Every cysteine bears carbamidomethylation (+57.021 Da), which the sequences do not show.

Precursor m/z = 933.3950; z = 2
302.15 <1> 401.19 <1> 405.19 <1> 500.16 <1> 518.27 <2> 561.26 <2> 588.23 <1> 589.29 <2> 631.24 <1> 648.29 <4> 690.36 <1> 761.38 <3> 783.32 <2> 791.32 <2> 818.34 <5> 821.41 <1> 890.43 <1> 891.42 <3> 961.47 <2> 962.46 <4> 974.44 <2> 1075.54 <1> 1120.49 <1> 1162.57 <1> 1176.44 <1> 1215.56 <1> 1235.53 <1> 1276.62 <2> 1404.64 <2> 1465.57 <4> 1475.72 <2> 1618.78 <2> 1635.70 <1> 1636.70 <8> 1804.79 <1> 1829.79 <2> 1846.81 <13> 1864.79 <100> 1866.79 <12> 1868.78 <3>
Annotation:
  405.19 y3
  518.27 y4
  690.36 y6
  890.43 y8
  1120.49 y10
  1235.53 y11
  1465.57 y13
  1635.70 y15
  818.34 y15++
  302.15 b3
  1176.44 b11
ID: MVAVDDDDDAETALEEK, probability 90%
PTMs: none
Precursor mass error: -6.9 ppm
Matched intensity: 10%
Bonds covered: 9 of 16
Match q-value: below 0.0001
Taxon: Periconia digitata
Another precursor seems to contribute: MDAAAQNSLAELSEEQR (2+, m/z 931.93): y4 561.26, y5 648.29, y6 761.38, b12 1215.56

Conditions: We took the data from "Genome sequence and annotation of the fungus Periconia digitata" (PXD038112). The origin of the sample is Periconia digitata. Sample conditions: strain: Y3 (CNCM I-4278); material: mycelium. enzyme=trypsin. These spectra were measured on timsTOF Pro.